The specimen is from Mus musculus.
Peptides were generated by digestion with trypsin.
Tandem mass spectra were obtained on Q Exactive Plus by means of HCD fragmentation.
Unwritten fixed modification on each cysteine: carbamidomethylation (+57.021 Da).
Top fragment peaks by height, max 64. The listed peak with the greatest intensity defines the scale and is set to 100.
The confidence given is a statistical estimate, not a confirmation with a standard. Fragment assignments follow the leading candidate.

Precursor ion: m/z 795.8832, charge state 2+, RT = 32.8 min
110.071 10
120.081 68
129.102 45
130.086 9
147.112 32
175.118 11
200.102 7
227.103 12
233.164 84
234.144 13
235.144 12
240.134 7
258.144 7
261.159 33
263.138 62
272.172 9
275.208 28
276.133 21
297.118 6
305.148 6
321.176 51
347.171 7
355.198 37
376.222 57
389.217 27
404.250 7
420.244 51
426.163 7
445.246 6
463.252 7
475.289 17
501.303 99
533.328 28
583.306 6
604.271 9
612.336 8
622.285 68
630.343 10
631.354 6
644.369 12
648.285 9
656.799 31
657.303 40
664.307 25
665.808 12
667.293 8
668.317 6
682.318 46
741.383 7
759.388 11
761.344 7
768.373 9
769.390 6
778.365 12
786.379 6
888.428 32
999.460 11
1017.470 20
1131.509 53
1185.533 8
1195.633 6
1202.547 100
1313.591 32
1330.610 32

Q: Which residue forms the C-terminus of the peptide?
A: That is lysine (K).

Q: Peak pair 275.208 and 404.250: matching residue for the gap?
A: The spacing comes out at 129.042. That corresponds to glutamate (E), residue mass 129.043.

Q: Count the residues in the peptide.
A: 13 residues.

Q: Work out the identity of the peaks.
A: 1202.547 (y10); 501.303 (y4); 233.164 (a2); 120.081 (immonium F); 1131.509 (y9); 129.102 (y1-18); 657.303 (y11-18(2+) M+1); 355.198 (internal PEK); 261.159 (b2); 1330.610 (y11); 888.428 (y7); 147.112 (y1); 1313.591 (y11-17); 656.799 (y11-18(2+)); 275.208 (y2); 389.217 (b3); 276.133 (internal FQ); 1017.470 (y8); 227.103 (internal EP); 665.808 (y11(2+)); 759.388 (y6); 999.460 (y8-18); 630.343 (y5); 130.086 (y1-17); 612.336 (y5-18); 1185.533 (y10-17); 258.144 (internal EK); 200.102 (internal QA); 741.383 (y6-18); 347.171 (internal FQA); 404.250 (y3); 240.134 (internal EK-18)

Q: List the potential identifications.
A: LFQANEEEEPEKK (confidence 0.99)

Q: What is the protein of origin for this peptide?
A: Neuron navigator 1 (Nav1, Q8CH77), residues 1291 to 1303.